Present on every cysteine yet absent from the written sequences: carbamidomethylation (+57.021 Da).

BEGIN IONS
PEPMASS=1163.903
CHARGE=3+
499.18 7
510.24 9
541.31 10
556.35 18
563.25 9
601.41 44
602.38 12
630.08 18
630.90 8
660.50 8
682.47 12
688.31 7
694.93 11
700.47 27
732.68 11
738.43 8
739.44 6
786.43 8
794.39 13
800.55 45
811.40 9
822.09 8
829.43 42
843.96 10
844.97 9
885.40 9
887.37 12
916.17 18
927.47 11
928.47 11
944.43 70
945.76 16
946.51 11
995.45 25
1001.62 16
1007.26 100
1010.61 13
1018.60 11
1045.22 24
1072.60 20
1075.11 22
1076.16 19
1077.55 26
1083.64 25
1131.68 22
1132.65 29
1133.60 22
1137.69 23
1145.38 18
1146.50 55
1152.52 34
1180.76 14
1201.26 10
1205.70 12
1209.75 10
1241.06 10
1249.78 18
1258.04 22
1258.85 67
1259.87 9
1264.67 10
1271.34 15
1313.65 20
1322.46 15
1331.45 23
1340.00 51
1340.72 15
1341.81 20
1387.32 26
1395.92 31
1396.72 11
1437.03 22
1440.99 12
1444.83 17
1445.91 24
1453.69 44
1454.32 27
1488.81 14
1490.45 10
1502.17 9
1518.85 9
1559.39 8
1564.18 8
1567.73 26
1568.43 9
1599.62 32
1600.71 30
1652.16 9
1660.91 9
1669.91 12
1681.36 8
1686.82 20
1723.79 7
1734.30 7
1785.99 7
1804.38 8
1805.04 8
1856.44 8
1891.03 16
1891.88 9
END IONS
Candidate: ENIDLNIYRPLFGNGSSPDEWKDEVPSIER (confidence 99%)
Modified residues: none; Formula: C154H233N41O52; Monoisotopic mass: 3488.6848 Da; Explained intensity: 46%; Cleavages seen: 17 of 29; Taxon: Staphylococcus aureus; Order not fixed by the main ion series: E1-I3, N6-I7, R9-L11, G13-N14, P18-E20, P26-R30
Peak identities: 601.41 y5 | 602.38 y5 M+1 | 630.08 y10++ | 682.47 y6-H2O or b6-NH3 | 700.47 y6 | 794.39 b7-H2O | 800.55 y13++ | 811.40 y7-H2O | 829.43 y7 | 887.37 y15++ | 916.17 y16++ | 927.47 y8-NH3 | 944.43 y8 | 1001.62 y18++ | 1007.26 y26+++ | 1072.60 y9 | 1075.11 y19++ | 1131.68 y20++ or b9 | 1209.75 b21++ | 1258.04 y22++ | 1264.67 b22-H2O++ | 1340.00 y23++ | 1341.81 b11 | 1395.92 b24++ | 1453.69 y25++ | 1488.81 b12 | 1567.73 y27++ | 1599.62 y13 | 1600.71 y13 M+1 | 1686.82 y14 | 1785.99 b16-H2O | 1891.03 b17 | 1891.88 b17 M+1

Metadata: The biological source of the sample is Staphylococcus aureus subsp. aureus str. Newman. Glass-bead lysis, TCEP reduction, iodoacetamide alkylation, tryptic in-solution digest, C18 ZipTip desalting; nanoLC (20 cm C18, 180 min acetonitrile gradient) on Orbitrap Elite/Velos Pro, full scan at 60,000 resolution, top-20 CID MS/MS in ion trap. Experimental condition: strain: Newman; material: cells; medium: chemically defined medium without methionine; treatment: methionine addition after methionine deprivation; dose: 10 mM methionine. Proteolytic enzyme: trypsin. Fragment tolerance: 0.5 m/z.